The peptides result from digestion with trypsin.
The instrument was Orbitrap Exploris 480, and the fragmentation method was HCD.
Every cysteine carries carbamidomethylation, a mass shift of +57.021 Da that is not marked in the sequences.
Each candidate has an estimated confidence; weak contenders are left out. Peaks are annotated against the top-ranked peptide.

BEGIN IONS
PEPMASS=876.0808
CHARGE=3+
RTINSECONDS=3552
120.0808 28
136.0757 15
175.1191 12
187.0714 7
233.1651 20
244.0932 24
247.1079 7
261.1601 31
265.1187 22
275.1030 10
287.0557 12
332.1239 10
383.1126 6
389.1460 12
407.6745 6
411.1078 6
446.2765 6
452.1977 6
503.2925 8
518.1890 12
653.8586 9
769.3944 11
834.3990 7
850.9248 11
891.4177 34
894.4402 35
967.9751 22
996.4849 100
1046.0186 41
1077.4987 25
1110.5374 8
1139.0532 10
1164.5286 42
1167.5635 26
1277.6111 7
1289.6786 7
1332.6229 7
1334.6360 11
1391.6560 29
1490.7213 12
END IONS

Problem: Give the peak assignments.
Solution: 175.12 [y1 +R]; 653.86 [y10^2+]; 769.39 [y12^2+ +CA]; 850.92 [y13^2+ +Y]; 894.44 [y14^2+ +S]; 967.98 [y15^2+ +F]; 996.48 [y16^2+ +G]; 1046.02 [y17^2+ +V]; 1110.54 [y18^2+ +E]; 1139.05 [y19^2+ +G]; 1167.56 [y20^2+ +G]; 1289.68 [y10-17]; 275.10 [b2-18]; 332.12 [b3-18]; 389.15 [b4-18]; 518.19 [b5-18]; 891.42 [b16-18^2+]; 265.12 [a2]; 187.07 [internal GE]; 244.09 [internal GGE]; 120.08 [immonium F]; 136.08 [immonium Y]

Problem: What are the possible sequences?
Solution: EYGGEVGFSYCAPLIRPTFCFR
Estimated confidence: firm
Apparently also in the isolation window: LFVGGLSWGTDDQSLR [z=2] - 261.16 [b2]; 503.29 [y4]; 834.40 [y7]; 1077.50 [y9]; 1164.53 [y10]; 1277.61 [y11]; 1334.64 [y12]; 1391.66 [y13]; 1490.72 [y14]